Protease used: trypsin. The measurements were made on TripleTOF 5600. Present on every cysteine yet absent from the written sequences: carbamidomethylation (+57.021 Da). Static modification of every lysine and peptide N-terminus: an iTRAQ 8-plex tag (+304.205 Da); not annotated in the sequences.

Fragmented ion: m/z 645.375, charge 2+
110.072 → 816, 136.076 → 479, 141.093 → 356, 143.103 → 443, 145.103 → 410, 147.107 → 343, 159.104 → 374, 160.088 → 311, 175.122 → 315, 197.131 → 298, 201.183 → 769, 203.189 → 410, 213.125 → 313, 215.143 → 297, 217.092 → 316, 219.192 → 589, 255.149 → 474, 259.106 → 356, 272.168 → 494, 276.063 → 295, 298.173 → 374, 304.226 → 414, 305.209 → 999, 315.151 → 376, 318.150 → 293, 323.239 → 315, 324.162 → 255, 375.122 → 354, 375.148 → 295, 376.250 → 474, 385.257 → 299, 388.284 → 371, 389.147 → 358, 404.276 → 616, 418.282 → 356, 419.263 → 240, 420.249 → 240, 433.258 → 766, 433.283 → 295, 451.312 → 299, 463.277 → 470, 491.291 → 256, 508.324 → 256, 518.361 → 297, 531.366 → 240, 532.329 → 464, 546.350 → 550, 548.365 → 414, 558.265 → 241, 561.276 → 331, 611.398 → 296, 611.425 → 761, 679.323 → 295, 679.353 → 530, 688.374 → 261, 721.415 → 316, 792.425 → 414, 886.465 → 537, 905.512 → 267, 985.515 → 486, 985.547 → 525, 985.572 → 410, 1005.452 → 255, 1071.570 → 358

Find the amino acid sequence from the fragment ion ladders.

Precursor neutral mass is 1288.735 Da (m/z 645.375, charge state 2+).

From a start of water plus a proton (19.018), the y ions read from the C-terminal end:
y1 175.122: +156.104 = R
y2 272.168: +97.046 = P
y3 385.257: +113.089 = L/I
y5 611.425: +226.168 = a mass that would fit L/I + L/I
y7 886.465: +275.040 = maybe C(+57.02) + D; order not shown
Interval from the last y ion to the full peptide (MH+): 403.28 = V with the terminal +304.21

Here is the b series, read from the N-terminus and starting from a proton (1.007):
b1 404.276: +403.269 = V with the terminal +304.21
b? 792.425: +388.149 = a gap, left open
b? 905.512: +113.087 = L/I
The whole peptide (MH+ - H2O) lies 366.22 above the last b ion, matching a gap, left open

Between the cleavages of b 792.425 and y 611.425, by the precursor mass: 113.10 = L/I

Putting the steps together: V(275.040 Da)LLLPR. This is not a full sequence. Read L as L or I.

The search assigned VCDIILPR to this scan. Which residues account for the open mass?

275.040 = C(cam)D (calculated 275.058)
Calculated mass 1288.748 Da; observed 1288.735 Da.

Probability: 0.99
Fragment matches: {"175.12": "y(1)", "255.15": "y(2)-NH3", "272.17": "y(2)", "385.26": "y(3)", "404.28": "b(1)", "611.43": "y(5)", "792.43": "b(4)", "886.47": "y(7)", "905.51": "b(5)"}